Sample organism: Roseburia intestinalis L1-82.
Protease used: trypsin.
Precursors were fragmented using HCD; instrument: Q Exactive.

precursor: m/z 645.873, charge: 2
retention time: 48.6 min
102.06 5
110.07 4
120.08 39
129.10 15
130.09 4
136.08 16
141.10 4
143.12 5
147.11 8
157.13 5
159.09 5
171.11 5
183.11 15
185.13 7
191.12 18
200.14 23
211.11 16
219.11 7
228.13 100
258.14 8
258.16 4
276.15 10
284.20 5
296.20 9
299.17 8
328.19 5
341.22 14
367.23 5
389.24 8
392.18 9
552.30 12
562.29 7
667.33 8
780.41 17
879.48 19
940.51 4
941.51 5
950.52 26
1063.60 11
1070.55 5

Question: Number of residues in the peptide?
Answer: 11 residues long.

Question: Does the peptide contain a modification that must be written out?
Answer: Nope.

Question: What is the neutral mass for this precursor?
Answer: 1289.731 Da, the result of (m/z minus 1.00728) times 2.

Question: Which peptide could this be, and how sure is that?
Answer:
#1 INIAVLDYIEK (confidence 99%)

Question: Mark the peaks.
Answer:
102.06: immonium E
129.10: y1-H2O
130.09: y1-NH3
136.08: immonium Y
143.12: internal AV-CO
147.11: y1
157.13: internal IA-CO
171.11: internal AV
185.13: internal IA
200.14: a2
211.11: b2-NH3
228.13: b2
258.14: y2-H2O
276.15: y2
284.20: internal IAV
299.17: internal NIA
328.19: internal VLD
341.22: b3
389.24: y3
392.18: internal LDY
552.30: y4
667.33: y5
780.41: y6
879.48: y7
950.52: y8
1063.60: y9